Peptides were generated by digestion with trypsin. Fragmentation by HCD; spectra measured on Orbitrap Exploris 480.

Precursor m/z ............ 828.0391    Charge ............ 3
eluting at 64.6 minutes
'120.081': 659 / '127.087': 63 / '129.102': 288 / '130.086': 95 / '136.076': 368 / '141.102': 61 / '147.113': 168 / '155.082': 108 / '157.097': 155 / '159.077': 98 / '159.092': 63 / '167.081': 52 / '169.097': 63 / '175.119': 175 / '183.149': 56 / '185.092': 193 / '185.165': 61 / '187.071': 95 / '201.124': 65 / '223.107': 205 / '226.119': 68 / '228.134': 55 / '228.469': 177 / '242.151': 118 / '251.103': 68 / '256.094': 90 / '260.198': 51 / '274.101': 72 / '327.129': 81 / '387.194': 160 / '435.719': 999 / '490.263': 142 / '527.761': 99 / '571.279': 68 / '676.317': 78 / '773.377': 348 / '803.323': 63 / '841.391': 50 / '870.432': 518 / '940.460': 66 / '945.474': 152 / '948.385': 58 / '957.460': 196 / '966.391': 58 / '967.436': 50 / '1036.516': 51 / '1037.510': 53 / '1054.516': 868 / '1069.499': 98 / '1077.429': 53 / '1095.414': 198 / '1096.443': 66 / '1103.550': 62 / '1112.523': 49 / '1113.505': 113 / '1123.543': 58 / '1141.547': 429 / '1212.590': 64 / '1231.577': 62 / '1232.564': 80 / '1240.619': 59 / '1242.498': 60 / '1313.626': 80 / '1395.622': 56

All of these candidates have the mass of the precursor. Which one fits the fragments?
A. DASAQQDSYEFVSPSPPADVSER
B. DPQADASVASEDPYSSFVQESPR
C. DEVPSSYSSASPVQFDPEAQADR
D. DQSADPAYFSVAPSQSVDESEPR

Selected: A, DASAQQDSYEFVSPSPPADVSER. Matched b and y fragment ions: 20 for A, 2 for B, 1 for C and 1 for D.

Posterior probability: 99%
Fragment matches: immonium F = 120.081, immonium Y = 136.076, internal-PA-28 = 141.102, internal-SP-28 = 157.097, a2 = 159.077, internal-SP-18 = 167.081, internal-PA = 169.097, y1 = 175.119, internal-SP = 185.092, b2 = 187.071, internal-SY-28 = 223.107, internal-SY = 251.103, b3-18 = 256.094, b3 = 274.101, b4-18 = 327.129, y7(2+) = 387.194, y8(2+) = 435.719, y4 = 490.263, y10(2+) = 527.761, y11(2+) = 571.279, y6 = 676.317, y7 = 773.377, b8 = 803.323, y8 = 870.432, y9 = 957.460, b9 = 966.391, y10-18 = 1036.516, y10-18 iso1 = 1037.510, y10 = 1054.516, y19(2+) = 1069.499, b10 = 1095.414, y11-18 = 1123.543, y11 = 1141.547, y12 = 1240.619, b11 = 1242.498